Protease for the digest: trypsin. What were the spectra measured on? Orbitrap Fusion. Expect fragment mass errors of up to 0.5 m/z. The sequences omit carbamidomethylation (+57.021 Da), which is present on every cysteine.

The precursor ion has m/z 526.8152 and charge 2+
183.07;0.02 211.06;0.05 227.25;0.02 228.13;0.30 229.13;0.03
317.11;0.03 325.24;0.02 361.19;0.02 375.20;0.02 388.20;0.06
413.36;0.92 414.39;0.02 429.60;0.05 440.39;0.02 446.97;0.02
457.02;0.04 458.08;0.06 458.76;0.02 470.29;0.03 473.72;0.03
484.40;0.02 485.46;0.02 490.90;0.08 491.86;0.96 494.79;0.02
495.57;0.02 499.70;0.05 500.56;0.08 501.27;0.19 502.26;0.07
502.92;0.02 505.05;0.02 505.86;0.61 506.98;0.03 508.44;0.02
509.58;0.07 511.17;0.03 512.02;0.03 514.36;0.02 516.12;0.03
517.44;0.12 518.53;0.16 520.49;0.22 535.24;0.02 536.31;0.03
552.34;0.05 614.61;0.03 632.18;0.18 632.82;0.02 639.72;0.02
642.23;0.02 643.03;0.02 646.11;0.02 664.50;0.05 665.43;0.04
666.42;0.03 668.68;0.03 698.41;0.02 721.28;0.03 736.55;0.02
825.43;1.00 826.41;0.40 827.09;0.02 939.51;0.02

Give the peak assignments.
317.11: y3 +AAR
388.20: y4 +A
501.27: y5 +L
825.43: y8 +PNI
413.36: y8++
939.51: y9 +N
470.29: y9++
228.13: b2 +IN
552.34: b5 +PNI
665.43: b6 +L
736.55: b7 +A
211.06: b2-NH3
535.24: b5-NH3
517.44: precursor-H2O++
518.53: precursor-NH3++
502.26: y5 isotope
826.41: y8 isotope

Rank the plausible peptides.
INPNILAAAR
Posterior probability: 99%

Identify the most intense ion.
The ion y8 gives the peak at m/z 825.43; it corresponds to the last 8 residues (PNILAAAR), charge 1+.

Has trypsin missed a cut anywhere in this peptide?
There are none.

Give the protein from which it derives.
Histidinol dehydrogenase (hisD, A0AAC9QSJ8), residues 164 to 173.

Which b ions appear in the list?
b2, b5, b6 and b7.